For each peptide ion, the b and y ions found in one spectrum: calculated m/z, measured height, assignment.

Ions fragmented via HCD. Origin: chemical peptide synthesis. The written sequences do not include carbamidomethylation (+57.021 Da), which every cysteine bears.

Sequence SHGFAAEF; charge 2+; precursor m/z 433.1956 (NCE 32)
166.0863: 999 <y1>, 225.0982: 344 <b2>, 282.1197: 230 <b3>,
429.1881: 182 <b4>, 500.2252: 320 <b5>, 571.2623: 329 <b6>,
700.3049: 107 <b7>

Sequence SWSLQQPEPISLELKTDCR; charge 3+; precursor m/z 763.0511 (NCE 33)
175.1190: 93 <y1>, 274.1186: 567 <b2>, 335.1496: 742 <y2>,
361.1506: 276 <b3>, 450.1765: 54 <y3>, 474.2347: 47 <b4>,
551.2242: 195 <y4>, 561.2846: 138 <y9 2+>, 602.2933: 50 <b5>,
666.3530: 999 <y11 2+>, 679.3192: 176 <y5>, 730.8743: 100 <y12 2+>,
779.4007: 846 <y13 2+>, 792.4033: 204 <y6>, 827.4046: 49 <b7>,
843.4300: 49 <y14 2+>, 907.4593: 22 <y15 2+>, 921.4459: 240 <y7>,
964.0013: 19 <y16 2+>, 1007.5173: 104 <y17 2+>, 1034.5299: 131 <y8>,
1121.5619: 387 <y9>, 1234.6460: 45 <y10>, 1331.6987: 353 <y11>,
1557.7941: 220 <y13>

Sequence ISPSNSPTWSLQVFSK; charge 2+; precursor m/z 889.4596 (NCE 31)
147.1128: 329 <y1>, 201.1234: 164 <b2>, 234.1448: 248 <y2>,
381.2133: 367 <y3>, 480.2816: 172 <y4>, 596.8217: 152 <y10 2+>,
608.3402: 179 <y5>, 721.4243: 54 <y6>, 789.4016: 999 <y14 2+>,
808.4564: 411 <y7>, 994.5356: 167 <y8>, 1095.5834: 83 <y9>,
1192.6361: 922 <y10>, 1279.6681: 273 <y11>, 1393.7111: 166 <y12>,
1480.7430: 62 <y13>

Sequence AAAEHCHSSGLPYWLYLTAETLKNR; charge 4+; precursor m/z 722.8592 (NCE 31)
143.0815: 244 <b2>, 175.1190: 117 <y1>, 214.1186: 107 <b3>,
289.1619: 132 <y2>, 316.1979: 67 <y5 2+>, 343.1612: 38 <b4>,
380.7192: 51 <y6 2+>, 389.1585: 184 <b7 2+>, 416.2378: 126 <y7 2+>,
417.2568: 189 <y3>, 432.6745: 205 <b8 2+>, 466.7616: 300 <y8 2+>,
476.1905: 156 <b9 2+>, 480.2201: 78 <b5>, 504.7012: 937 <b10 2+>,
523.2297: 68 <b14 3+>, 523.3036: 275 <y9 2+>, 530.3409: 165 <y4>,
560.9244: 45 <b15 3+>, 561.2433: 737 <b11 2+>, 589.9858: 889 <y14 3+>,
604.8353: 529 <y10 2+>, 609.7697: 180 <b12 2+>, 615.2789: 23 <b16 3+>,
627.6805: 24 <y15 3+>, 631.3886: 347 <y5>, 640.2508: 57 <b6>,
661.3774: 431 <y11 2+>, 691.3013: 525 <b13 2+>, 754.4170: 656 <y12 2+>,
760.4312: 366 <y6>, 777.3097: 94 <b7>, 784.3410: 455 <b14 2+>,
803.7388: 29 <y20 3+>, 831.4683: 500 <y7>, 835.9487: 202 <y13 2+>,
840.8830: 458 <b15 2+>, 884.4750: 999 <y14 2+>, 892.4393: 69 <y22 3+>,
916.1184: 167 <y23 3+>, 922.4147: 142 <b16 2+>, 932.5160: 829 <y8>,
939.7974: 63 <y24 3+>, 941.0171: 30 <y15 2+>, 969.5278: 64 <y16 2+>,
1008.3952: 131 <b10>, 1013.0438: 63 <y17 2+>, 1045.6000: 378 <y9>,
1056.5598: 69 <y18 2+>, 1121.4792: 553 <b11>, 1208.6633: 383 <y10>,
1321.7474: 116 <y11>, 1381.5953: 43 <b13>, 1507.8268: 28 <y12>

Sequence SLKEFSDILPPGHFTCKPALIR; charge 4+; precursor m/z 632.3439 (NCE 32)
175.1190: 49 <y1>, 201.1234: 57 <b2>, 233.1622: 10 <y6 3+>,
285.1921: 34 <y5 2+>, 404.1978: 21 <b7 2+>, 458.2609: 27 <b4>,
460.7398: 11 <b8 2+>, 466.2555: 32 <y12 3+>, 498.6064: 208 <y13 3+>,
569.3770: 144 <y5>, 605.3293: 15 <b5>, 614.3346: 19 <b11 2+>,
621.8424: 37 <y10 2+>, 650.3531: 38 <y11 2+>, 690.3715: 37 <y18 3+>,
692.3614: 25 <b6>, 697.4719: 13 <y6>, 698.8795: 297 <y12 2+>,
747.4059: 999 <y13 2+>, 803.9479: 30 <y14 2+>, 807.3883: 203 <b7>,
835.4329: 13 <b15 2+>, 920.4724: 152 <b8>, 958.5502: 45 <y8>,
1033.5564: 26 <b9>, 1105.6187: 26 <y9>, 1396.7518: 13 <y12>

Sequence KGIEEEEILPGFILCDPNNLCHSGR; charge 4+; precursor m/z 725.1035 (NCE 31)
175.1190: 58 <y1>, 228.6193: 13 <y4 2+>, 232.1404: 70 <y2>,
308.6346: 28 <y5 2+>, 319.1725: 194 <y3>, 365.1767: 12 <y6 2+>,
408.1927: 69 <b7 2+>, 422.1982: 29 <y7 2+>, 428.2504: 28 <b4>,
456.2314: 199 <y4>, 464.7347: 56 <b8 2+>, 479.2196: 30 <y8 2+>,
481.5470: 36 <y12 3+>, 519.2416: 84 <y13 3+>, 521.2768: 22 <b9 2+>,
527.7460: 918 <y9 2+>, 557.2930: 43 <b5>, 568.2645: 26 <y14 3+>,
585.2595: 198 <y10 2+>, 598.3139: 27 <b11 2+>, 616.2620: 262 <y5>,
619.6226: 999 <y16 3+>, 657.3172: 65 <y17 3+>, 665.2748: 556 <y11 2+>,
671.8481: 77 <b12 2+>, 686.3356: 84 <b6>, 721.8168: 661 <y12 2+>,
728.3901: 14 <b13 2+>, 729.3461: 110 <y6>, 778.3588: 254 <y13 2+>,
815.3781: 519 <b7>, 843.3890: 116 <y7>, 851.8931: 120 <y14 2+>,
880.4038: 240 <y15 2+>, 928.4622: 837 <b8>, 928.9302: 908 <y16 2+>,
957.4319: 43 <y8>, 985.4722: 23 <y17 2+>, 1041.5463: 533 <b9>,
1054.4847: 455 <y9>, 1169.5116: 118 <y10>, 1195.6205: 50 <b11>,
1329.5422: 117 <y11>, 1342.6890: 71 <b12>, 1442.6263: 73 <y12>,
1455.7729: 25 <b13>

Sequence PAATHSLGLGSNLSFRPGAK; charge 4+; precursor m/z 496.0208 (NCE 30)
147.1128: 269 <y1>, 169.0972: 155 <b2>, 239.6241: 311 <b5 2+>,
283.1401: 492 <b6 2+>, 338.2005: 27 <y6 2+>, 339.6821: 103 <b7 2+>,
341.1819: 59 <b4>, 368.1928: 219 <b8 2+>, 372.2242: 151 <y4>,
381.7165: 85 <y7 2+>, 424.7349: 57 <b9 2+>, 438.2585: 78 <y8 2+>,
453.2456: 141 <b10 2+>, 478.2408: 235 <b5>, 495.2800: 73 <y9 2+>,
528.3253: 68 <y5>, 537.2864: 102 <b16 3+>, 538.7960: 141 <y10 2+>,
547.6337: 114 <y16 3+>, 553.7831: 209 <b12 2+>, 565.2729: 150 <b6>,
567.3067: 518 <y11 2+>, 604.9954: 226 <y18 3+>, 612.3235: 84 <b19 3+>,
623.8488: 102 <y12 2+>, 628.6744: 398 <y19 3+>, 652.3595: 999 <y13 2+>,
675.3937: 226 <y6>, 708.9016: 205 <y14 2+>, 735.3784: 69 <b8>,
752.4175: 185 <y15 2+>, 762.4257: 421 <y7>, 875.5098: 73 <y8>,
989.5527: 45 <y9>

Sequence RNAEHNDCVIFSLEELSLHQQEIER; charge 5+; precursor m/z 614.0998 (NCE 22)
403.8525: 87 <b10 3+>, 452.8753: 76 <b11 3+>, 470.2358: 100 <y7 2+>,
481.8860: 126 <b12 3+>, 499.1989: 134 <b8 2+>, 504.2547: 91 <y12 3+>,
526.7778: 140 <y8 2+>, 541.9494: 76 <y13 3+>, 548.7331: 709 <b9 2+>,
570.2938: 550 <y9 2+>, 605.2751: 868 <b10 2+>, 619.9829: 65 <y15 3+>,
626.8359: 505 <y10 2+>, 674.3468: 57 <y5>, 678.8093: 315 <b11 2+>,
691.3572: 875 <y11 2+>, 722.3253: 451 <b12 2+>, 722.3329: 451 <b6>,
755.8784: 999 <y12 2+>, 812.4205: 173 <y13 2+>, 843.3887: 185 <b14 2+>,
855.9365: 237 <y14 2+>, 929.4707: 240 <y15 2+>